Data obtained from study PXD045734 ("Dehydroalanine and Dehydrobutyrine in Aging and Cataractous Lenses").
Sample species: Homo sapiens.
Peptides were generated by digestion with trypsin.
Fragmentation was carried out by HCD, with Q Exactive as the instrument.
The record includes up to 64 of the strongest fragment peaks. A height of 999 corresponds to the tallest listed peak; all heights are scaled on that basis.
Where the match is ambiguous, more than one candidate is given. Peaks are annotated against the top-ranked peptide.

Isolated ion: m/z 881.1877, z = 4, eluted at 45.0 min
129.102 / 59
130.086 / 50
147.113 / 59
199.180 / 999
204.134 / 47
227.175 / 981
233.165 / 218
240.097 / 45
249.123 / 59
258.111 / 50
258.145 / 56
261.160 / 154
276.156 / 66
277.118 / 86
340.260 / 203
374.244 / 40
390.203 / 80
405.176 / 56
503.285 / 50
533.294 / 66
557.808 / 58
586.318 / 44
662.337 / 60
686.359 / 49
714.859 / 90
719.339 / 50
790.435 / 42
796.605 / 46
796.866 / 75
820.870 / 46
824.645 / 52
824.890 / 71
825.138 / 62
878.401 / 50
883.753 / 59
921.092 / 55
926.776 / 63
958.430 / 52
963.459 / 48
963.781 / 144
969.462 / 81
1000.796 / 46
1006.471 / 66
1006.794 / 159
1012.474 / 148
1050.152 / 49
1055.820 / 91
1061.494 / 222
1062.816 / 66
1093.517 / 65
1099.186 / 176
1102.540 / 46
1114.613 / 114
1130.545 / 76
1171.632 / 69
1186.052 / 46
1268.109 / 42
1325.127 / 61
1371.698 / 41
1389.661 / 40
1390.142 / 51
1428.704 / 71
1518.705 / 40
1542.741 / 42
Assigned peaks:
199.180  a2
227.175  b2
1061.494  y27+++
233.165  int IF-CO
340.260  b3
1099.186  y28+++
261.160  int IF
1012.474  y26+++
1114.613  y10
714.859  y13++
277.118  int FE
969.462  y25+++
390.203  int IFE
1130.545  y20++
1428.704  y13
824.890  y28++++ isotope
533.294  y5
276.156  y2
1093.517  y19-NH3++
926.776  y24+++
825.138  y28++++ 2nd isotope
1325.127  y23++
662.337  y6
883.753  y23+++
129.102  y1-H2O
249.123  int FE-CO
147.113  y1
557.808  y10++
405.176  int FEQ
258.145  y2-H2O
824.645  y28++++
258.111  int EQ
130.086  y1-NH3
503.285  int IIFE
686.359  y12++
1186.052  y21-NH3++
240.097  int EQ-H2O
1268.109  y22++
1542.741  y14
790.435  y7
1371.698  y12
374.244  int IIF
1389.661  y24++
Match: IIIFEQENFQGHSH(cam)ELNGPC(cam)PNLKETGVEK, probability 0.30; alternatively IIIFEQENFQGH(cam)SHELNGPC(cam)PNLKETGVEK, probability 0.30; alternatively IIIFEQENFQGHSHE(cam)LNGPC(cam)PNLKETGVEK, probability 0.10
The site of the modification is ambiguous.